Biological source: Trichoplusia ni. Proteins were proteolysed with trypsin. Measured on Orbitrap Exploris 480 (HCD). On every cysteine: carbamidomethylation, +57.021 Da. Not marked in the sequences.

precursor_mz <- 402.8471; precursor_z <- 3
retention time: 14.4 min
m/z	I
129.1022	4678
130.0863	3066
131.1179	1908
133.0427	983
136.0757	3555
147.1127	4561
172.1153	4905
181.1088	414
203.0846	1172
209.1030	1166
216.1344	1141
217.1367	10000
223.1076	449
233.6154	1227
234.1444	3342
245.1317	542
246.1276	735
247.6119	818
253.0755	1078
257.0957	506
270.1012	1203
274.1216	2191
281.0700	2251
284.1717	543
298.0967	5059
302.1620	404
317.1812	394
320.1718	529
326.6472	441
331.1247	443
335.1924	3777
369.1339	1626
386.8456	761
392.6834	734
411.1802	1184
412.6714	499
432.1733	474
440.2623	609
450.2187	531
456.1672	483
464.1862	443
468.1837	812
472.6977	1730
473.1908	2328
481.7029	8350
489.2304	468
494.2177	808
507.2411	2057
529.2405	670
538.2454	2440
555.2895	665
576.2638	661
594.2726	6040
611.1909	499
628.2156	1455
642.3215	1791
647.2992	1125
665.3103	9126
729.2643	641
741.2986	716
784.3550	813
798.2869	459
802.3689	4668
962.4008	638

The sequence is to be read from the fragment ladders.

Precursor: m/z 402.8471; charge: 3+; neutral mass: 1205.519 Da.

From a start of water plus a proton (19.018), the y ions read from the C-terminal end:
y1 147.1127: +128.0949 = K
y2 234.1444: +87.0317 = S
y3 335.1924: +101.0480 = T
y4 450.2187: +115.0263 = D
y5 507.2411: +57.0224 = G
y6 594.2726: +87.0315 = S
y7 665.3103: +71.0377 = A
y8 802.3689: +137.0586 = H
y9 962.4008: +160.0319 = C(+57.02)
Remaining mass between the last y ion and MH+: 244.13 = a gap that fits F + P, or L/I + M (order open)

Sequence with mass gaps: {244.13}CHASGDTSK.

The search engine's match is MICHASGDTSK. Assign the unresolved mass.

- MI: calculated 244.125, observed 244.13
Peptide mass: 1205.517 Da (calculated).

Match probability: 99%
Ion assignments: 147.1127 (y1); 234.1444 (y2); 335.1924 (y3); 450.2187 (y4); 507.2411 (y5); 594.2726 (y6); 665.3103 (y7); 802.3689 (y8); 962.4008 (y9); 481.7029 (y9++); 538.2454 (y10++); 245.1317 (b2); 129.1022 (y1-H2O); 130.0863 (y1-NH3); 216.1344 (y2-H2O); 317.1812 (y3-H2O); 489.2304 (y5-H2O); 576.2638 (y6-H2O); 647.2992 (y7-H2O); 784.3550 (y8-H2O); 392.6834 (y8-H2O++); 472.6977 (y9-H2O++); 473.1908 (y9-NH3++); 529.2405 (y10-H2O++); 217.1367 (a2); 181.1088 (internal HA-CO); 209.1030 (internal HA); 246.1276 (internal IC-CO); 270.1012 (internal CH-CO); 274.1216 (internal IC); 298.0967 (internal CH); 331.1247 (internal ASGD); 369.1339 (internal CHA); 411.1802 (internal ICH); 456.1672 (internal CHAS); 133.0427 (immonium C(cam))